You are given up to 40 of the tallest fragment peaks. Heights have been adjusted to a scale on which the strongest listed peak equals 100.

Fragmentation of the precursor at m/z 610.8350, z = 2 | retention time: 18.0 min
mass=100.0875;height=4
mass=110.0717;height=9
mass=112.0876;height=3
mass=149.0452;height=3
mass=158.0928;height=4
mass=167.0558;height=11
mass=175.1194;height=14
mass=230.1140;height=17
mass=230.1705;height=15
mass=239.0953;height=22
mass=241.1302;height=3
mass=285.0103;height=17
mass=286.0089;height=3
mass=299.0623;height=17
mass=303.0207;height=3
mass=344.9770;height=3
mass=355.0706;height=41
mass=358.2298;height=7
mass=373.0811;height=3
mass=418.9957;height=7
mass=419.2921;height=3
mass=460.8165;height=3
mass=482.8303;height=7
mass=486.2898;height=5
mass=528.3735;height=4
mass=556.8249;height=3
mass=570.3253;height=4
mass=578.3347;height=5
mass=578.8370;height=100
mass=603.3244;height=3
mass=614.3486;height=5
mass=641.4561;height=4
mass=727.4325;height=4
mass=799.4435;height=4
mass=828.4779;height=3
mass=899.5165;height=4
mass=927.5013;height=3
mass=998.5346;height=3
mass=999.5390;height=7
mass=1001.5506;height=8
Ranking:
- (+229.16)-QQQLTAM(+15.99)R (prob. 90%)
Elemental formula: C47[13C]4H90N15[15N]O16S
Calculated monoisotopic mass: 1219.6546 Da
Precursor mass error: +0.7 ppm
Explained intensity: 43%
Bond coverage: 7 of 7
Protein: Myosin-9 (MYH9, A0A669EV78)
Position in protein: 819-826
Organism: Oreochromis niloticus
Explained peaks: 112.0876 imm(R-NH3), 158.0928 y1-NH3, 175.1194 y1, 230.1705 intact tag, 358.2298 b1, 486.2898 b2, 578.8370 parent-CH4SO^2+, 614.3486 b3, 727.4325 b4, 799.4435 y7-CH4SO, 828.4779 b5, 899.5165 b6

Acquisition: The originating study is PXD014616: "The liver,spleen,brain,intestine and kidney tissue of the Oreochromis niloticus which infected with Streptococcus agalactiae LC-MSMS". Sample: Oreochromis niloticus niloticus. Recorded for this sample: fraction: 5. The peptides come from proteins digested with trypsin. MS/MS on Q Exactive, fragmentation by HCD.